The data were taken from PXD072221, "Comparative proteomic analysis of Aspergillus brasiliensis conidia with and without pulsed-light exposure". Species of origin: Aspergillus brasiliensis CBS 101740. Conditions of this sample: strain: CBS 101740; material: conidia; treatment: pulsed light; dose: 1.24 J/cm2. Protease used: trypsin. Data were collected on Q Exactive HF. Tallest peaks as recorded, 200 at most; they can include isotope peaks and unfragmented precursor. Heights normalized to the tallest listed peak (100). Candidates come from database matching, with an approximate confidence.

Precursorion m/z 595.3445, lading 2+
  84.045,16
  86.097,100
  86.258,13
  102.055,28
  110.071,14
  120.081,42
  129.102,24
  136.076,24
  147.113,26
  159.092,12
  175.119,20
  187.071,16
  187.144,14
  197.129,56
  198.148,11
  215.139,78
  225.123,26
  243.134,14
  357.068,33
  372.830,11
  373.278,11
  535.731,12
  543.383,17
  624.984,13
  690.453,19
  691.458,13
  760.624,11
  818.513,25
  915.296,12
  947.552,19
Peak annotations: 84.045 = imm. E-H2O, 86.097 = imm. L/I, 102.055 = a1+, 120.081 = imm. F, 129.102 = y1-H2O+, 147.113 = y1+, 187.071 = internal EG, 215.139 = a2+, 225.123 = b2-H2O+, 243.134 = b2+, 373.278 = y3+, 543.383 = y5+, 690.453 = y6+, 691.458 = y6+ iso1, 818.513 = y8+, 947.552 = y9+
Putative IDs:
1. ELEGAFGLLIK [very high, 99%]
Modified residues: none; Formula: C56H92N12O16; Calculated mass: 1188.6754 Da; Mass error: -0.8 ppm; Explained intensity: 65%; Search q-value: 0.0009; Source protein: glutamine--fructose-6-phosphate transaminase (isomerizing) (ASPBRDRAFT_208488, A0A1L9UGQ4); Position in protein: 170-180; Organism: Aspergillus brasiliensis; Precursor neutral mass: 1188.674 Da; Order not shown by the fragments: E1-L2, G4-A5, G7-L8